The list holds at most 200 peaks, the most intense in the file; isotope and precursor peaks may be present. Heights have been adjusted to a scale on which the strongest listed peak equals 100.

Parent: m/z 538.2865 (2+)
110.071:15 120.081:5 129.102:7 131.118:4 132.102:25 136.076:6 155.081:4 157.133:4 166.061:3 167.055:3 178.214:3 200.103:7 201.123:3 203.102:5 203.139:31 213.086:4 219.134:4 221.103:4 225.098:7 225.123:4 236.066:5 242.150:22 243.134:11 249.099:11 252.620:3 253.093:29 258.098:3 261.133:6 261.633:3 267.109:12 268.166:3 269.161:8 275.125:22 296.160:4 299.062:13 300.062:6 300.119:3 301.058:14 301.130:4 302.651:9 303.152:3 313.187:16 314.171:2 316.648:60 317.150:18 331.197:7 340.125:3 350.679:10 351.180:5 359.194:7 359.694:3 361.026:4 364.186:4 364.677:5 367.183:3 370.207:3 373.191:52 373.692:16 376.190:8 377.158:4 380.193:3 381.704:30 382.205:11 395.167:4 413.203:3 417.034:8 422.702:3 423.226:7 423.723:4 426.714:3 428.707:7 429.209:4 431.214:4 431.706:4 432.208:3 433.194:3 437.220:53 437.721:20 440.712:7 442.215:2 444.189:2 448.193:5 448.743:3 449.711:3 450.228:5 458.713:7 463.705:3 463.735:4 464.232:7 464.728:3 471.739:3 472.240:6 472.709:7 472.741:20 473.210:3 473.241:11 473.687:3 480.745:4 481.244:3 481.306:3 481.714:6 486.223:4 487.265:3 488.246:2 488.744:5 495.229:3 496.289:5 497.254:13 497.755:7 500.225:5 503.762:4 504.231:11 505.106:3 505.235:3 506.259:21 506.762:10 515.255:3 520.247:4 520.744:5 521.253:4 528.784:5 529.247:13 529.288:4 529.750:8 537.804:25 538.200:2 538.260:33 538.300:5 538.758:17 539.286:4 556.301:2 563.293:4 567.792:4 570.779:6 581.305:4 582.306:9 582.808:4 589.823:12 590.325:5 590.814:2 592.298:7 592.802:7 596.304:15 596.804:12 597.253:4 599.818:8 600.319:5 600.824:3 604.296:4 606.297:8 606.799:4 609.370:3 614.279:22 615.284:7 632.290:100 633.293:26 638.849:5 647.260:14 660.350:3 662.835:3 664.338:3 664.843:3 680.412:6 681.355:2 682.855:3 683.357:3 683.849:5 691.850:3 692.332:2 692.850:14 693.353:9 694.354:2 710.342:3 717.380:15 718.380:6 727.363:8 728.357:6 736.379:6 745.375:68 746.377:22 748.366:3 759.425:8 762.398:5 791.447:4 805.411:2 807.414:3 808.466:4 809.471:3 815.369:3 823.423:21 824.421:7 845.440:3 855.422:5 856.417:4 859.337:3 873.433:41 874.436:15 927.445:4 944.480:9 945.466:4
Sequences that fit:
1. HHGTAQLQAL	firm, 99%
PTMs: none; Elemental formula: C46H74N16O14; Theoretical neutral mass: 1074.5570 Da; Mass error: +1.3 ppm; Backbone bonds with an ion: 7 of 9; Source protein: Integrator complex subunit 3 (INTS3, Q68E01); Neutral mass: 1074.558 Da
Identified fragments: 110.071 immonium H | 132.102 y1 | 200.103 AQ internal | 203.139 y2 | 242.150 QL internal | 252.620 b5²⁺ | 275.125 b2 | 313.187 y3-H2O | 314.171 y3-NH3 | 316.648 b6²⁺ | 317.150 b6²⁺ isotope | 331.197 y3 | 364.186 b7-H2O²⁺ | 364.677 b7-NH3²⁺ | 370.207 QLQ internal | 373.191 b7²⁺ | 373.692 b7²⁺ isotope | 428.707 b8-NH3²⁺ | 429.209 b8-NH3²⁺ isotope | 433.194 b4 | 437.220 b8²⁺ | 437.721 b8²⁺ isotope | 463.735 b9-H2O²⁺ | 472.741 b9²⁺ | 473.241 b9²⁺ isotope | 486.223 b5-H2O | 504.231 b5 | 505.235 b5 isotope | 604.296 a6 | 614.279 b6-H2O | 615.284 b6-H2O isotope | 632.290 b6 | 633.293 b6 isotope | 717.380 a7 | 718.380 a7 isotope | 727.363 b7-H2O | 745.375 b7 | 746.377 b7 isotope | 845.440 a8 | 855.422 b8-H2O | 873.433 b8 | 874.436 b8 isotope | 927.445 b9-NH3
Apparently also in the isolation window: EHQAIVQHL (2+), giving 267.109 b2 | 269.161 y2 | 395.167 b3 | 496.289 y4 | 609.370 y5 | 680.412 y6 | 808.466 y7

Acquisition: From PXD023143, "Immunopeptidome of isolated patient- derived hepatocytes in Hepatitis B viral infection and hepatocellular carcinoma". The analysed material came from Homo sapiens. The sample: extract: HLA-I bound peptides (immunoprecipitation). A protease was not used on the sample before the peptides were measured. MS2 spectra: HCD, acquired on Orbitrap Fusion Lumos.